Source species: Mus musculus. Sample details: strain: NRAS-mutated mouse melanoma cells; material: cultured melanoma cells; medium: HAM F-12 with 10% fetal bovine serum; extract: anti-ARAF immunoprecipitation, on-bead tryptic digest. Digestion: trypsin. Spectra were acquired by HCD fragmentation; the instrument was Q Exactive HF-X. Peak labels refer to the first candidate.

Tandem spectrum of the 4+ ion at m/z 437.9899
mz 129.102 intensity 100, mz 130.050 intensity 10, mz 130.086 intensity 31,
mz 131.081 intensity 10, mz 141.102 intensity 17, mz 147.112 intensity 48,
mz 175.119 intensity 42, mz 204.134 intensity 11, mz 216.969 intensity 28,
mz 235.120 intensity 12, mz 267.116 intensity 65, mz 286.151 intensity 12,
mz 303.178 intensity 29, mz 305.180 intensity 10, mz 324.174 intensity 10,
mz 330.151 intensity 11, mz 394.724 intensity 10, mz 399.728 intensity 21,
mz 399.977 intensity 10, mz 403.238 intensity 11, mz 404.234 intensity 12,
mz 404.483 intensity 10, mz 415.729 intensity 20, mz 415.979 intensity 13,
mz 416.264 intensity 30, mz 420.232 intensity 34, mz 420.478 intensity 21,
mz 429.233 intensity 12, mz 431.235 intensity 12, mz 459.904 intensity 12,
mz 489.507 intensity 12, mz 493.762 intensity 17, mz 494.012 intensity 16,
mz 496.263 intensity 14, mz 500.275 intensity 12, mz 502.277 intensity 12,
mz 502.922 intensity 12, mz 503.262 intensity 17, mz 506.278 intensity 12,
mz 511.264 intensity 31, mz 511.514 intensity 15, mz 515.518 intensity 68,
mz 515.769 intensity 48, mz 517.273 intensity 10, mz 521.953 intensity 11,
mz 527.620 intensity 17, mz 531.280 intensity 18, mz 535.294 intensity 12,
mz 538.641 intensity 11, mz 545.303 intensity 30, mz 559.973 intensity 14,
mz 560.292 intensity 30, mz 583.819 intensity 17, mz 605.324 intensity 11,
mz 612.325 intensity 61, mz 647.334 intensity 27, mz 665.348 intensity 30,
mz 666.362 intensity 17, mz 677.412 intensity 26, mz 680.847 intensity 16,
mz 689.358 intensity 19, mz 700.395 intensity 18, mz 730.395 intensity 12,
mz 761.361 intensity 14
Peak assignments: y1-H2O = 129.102; y1-NH3 = 130.086; a2 = 141.102; y1 = 147.112; y14^4+ = 420.232; y3 = 431.235; y13^3+ = 527.620; y14^3+ = 559.973; y9^2+ = 583.819; y5 = 665.348
Top candidate: APSRNGM[Oxidation]ILKPHFHK
Certainty: 0.90
Modified residues: oxidation on M7
Molecular formula: C78H125N25O19S
Theoretical neutral mass: 1747.9304 Da
Error: +0.0 ppm
Matched intensity: 23%
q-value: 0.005
From protein: Large ribosomal subunit protein eL13 (Rpl13, P47963)
Protein positions: 2-16
Protein's organism: Mus musculus
Observed mass: 1747.930 Da